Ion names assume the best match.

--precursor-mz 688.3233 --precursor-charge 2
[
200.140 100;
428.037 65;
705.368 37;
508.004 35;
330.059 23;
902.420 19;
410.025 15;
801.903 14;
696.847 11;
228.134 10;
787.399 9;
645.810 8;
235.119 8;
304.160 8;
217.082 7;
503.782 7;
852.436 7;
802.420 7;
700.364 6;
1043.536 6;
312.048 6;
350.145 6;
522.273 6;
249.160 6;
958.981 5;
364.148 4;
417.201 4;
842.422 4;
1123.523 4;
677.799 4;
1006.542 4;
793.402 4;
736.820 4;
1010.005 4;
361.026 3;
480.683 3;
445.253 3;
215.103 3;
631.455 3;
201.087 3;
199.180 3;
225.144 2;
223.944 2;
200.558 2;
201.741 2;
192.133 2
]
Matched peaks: 445.253 = y4, 705.368 = y6 +PY, 842.422 = y7 +H, 215.103 = b2 +DV
Likeliest peptide: DVDGFHPYNVGR [90%]
Modifications: none | Chemical formula: C61H86N18O19 | Monoisotopic mass: 1374.6317 Da | Precursor mass error: +0.3 ppm | Intensity explained: 10% | Bond coverage: 4 of 11 | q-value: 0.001 | Observed mass: 1374.632 Da

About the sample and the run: Proteins were proteolysed with trypsin.